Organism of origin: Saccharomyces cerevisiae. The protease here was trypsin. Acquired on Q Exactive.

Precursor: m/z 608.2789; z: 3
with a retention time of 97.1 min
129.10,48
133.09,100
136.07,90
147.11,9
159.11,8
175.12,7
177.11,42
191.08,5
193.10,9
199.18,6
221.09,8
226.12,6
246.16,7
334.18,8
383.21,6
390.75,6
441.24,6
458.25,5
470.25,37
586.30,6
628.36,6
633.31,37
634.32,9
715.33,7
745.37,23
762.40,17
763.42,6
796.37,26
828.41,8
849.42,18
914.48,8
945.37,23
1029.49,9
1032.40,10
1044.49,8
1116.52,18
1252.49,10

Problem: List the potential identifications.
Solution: KITDLGYSC[+45.9877]YYSHAR (99%)

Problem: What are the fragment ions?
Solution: 136.07: Imm-Y; 175.12: y_1; 246.16: y_2; 334.18: internal LGY; 383.21: y_3; 458.25: b_4; 470.25: y_4; 628.36: b_6; 633.31: y_5; 796.37: y_6; 945.37: y_7; 1032.40: y_8; 1252.49: y_10